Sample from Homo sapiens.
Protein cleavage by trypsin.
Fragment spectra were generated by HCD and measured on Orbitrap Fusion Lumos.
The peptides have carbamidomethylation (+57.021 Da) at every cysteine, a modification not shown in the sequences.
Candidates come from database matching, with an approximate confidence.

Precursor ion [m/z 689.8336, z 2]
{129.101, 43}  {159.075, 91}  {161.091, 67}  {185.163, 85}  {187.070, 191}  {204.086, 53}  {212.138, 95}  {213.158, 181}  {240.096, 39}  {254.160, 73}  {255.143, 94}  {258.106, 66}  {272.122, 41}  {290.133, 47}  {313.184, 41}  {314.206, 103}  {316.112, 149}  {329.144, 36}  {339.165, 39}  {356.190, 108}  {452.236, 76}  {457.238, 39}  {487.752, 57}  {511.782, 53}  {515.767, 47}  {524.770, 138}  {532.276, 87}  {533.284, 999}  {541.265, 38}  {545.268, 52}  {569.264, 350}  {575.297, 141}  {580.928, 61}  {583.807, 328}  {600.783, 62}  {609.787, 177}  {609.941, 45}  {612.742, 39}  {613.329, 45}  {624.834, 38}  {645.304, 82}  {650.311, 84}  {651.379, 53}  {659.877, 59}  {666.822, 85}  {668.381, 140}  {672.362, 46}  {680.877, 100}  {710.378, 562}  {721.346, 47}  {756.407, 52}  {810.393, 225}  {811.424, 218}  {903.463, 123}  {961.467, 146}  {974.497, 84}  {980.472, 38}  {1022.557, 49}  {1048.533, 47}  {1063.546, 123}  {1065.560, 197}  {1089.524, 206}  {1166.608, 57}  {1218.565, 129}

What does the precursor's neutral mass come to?
With 1.00728 as the proton mass, (m/z − 1.00728) × 2 = 1377.653 Da.

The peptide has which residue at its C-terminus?
Alanine, i.e. A.

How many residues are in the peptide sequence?
Its length is 13 residues.

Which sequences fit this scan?
* DAEPRPPPTQEAA - 99%

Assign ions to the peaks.
569.264 -> b5 | 810.393 -> y8 | 1089.524 -> b10 | 187.070 -> b2 | 609.787 -> b11^2 | 316.112 -> b3 | 961.467 -> b9 | 1218.565 -> b11 | 1063.546 -> y10 | 159.075 -> a2 | 532.276 -> y10^2 | 650.311 -> PPPTQE internal | 645.304 -> b12^2 | 161.091 -> y2 | 600.783 -> b11-H2O^2 | 545.268 -> b10^2 | 290.133 -> y3 | 272.122 -> y3-H2O | 329.144 -> QEA internal

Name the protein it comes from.
Phenylalanine--tRNA ligase alpha subunit (FARSA, Q9Y285), residues 496 to 508.

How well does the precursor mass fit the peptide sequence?
The m/z should be 689.8335 in theory, so the error is +0.1 ppm.